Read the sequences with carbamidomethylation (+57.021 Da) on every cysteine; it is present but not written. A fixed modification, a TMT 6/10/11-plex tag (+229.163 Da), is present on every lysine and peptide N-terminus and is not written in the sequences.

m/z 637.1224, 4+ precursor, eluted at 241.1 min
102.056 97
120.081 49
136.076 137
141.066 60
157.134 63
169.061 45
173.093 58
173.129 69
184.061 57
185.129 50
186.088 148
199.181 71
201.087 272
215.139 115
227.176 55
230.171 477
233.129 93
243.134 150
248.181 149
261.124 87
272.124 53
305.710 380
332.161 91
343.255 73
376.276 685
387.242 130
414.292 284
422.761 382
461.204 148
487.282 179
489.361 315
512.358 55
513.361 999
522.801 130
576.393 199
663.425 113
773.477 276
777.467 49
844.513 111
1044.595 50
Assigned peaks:
513.361  b3+
376.276  y1+
230.171  cleaved tag
489.361  y2+
414.292  b2+
773.477  b5+
201.087  int. AE
576.393  y3+
243.134  int. LE
461.204  int. PYAE
186.088  int. AN
136.076  imm Y
215.139  int. LE-CO
663.425  y4+
844.513  b6+
102.056  imm E
233.129  int. PY-CO
332.161  int. PYA
261.124  int. PY
343.255  b1+
199.181  int. LL-CO
157.134  int. AL-CO
173.093  int. AE-CO
227.176  int. LL
272.124  int. AEA
1044.595  b8+
185.129  int. AL
777.467  y5+
Candidate peptides:
1) IAVPYAEALLELANANSSLK | very high
Mods: only the fixed ones | Calculated monoisotopic mass: 2544.4569 Da | Precursor mass error: +1.4 ppm | Bond coverage: 11 of 19 | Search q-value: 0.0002 | Protein match: ATP synthase subunit delta, chloroplastic (atpD, Q4G398) | Residues: 6-25 | Organism: Emiliania huxleyi | Neutral mass: 2544.460 Da | Order not shown by the fragments: P4-Y5, E7-A8, L9-A15

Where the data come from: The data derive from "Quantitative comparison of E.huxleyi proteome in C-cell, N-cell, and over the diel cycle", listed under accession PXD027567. The origin of the sample is Emiliania huxleyi. Peptides were produced with trypsin as the protease. The instrument was Q Exactive HF, and the fragmentation method was HCD.